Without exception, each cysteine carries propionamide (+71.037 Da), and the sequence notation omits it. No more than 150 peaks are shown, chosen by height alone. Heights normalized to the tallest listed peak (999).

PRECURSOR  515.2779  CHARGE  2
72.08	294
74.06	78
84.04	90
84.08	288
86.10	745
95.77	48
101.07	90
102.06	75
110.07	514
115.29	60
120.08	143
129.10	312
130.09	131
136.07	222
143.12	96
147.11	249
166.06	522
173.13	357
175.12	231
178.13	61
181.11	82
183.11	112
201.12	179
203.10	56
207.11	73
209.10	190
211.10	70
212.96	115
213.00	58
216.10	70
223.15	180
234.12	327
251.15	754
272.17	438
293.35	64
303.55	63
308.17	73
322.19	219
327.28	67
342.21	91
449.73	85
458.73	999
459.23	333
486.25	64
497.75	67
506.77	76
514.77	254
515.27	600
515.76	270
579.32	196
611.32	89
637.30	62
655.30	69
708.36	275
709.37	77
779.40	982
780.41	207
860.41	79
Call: IHAEALGYR, probability 0.99
Modified residues: none | Explained intensity: 52% | Bond coverage: 5 of 8 | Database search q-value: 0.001 | Protein match: Xylulose kinase (XYLB, Q3SYZ6) | Location: 421-429 | Organism: Bos taurus | Neutral mass: 1028.541 Da | Order taken from the database: A5-Y8
Interpreted peaks:
imm E-H2O: 84.04
imm L/I: 86.10
imm E: 102.06
imm H: 110.07
imm Y: 136.07
y1: 175.12
int(HA-CO): 181.11
int(HA): 209.10
a2: 223.15
b2: 251.15
b3: 322.19
y8-H2O²⁺: 449.73
y8²⁺: 458.73
y8²⁺+i: 459.23
p-NH3²⁺: 506.77
y5: 579.32
y6: 708.36
y6+i: 709.37
y7: 779.40
y7+i: 780.41

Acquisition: Species sampled: Bos taurus. Conditions of this sample: strain: German Holstein; material: kidney cortex and medulla; medium: total mixed ration, 15% crude protein. The enzyme used for digestion was trypsin. Source instrument: Q Exactive HF.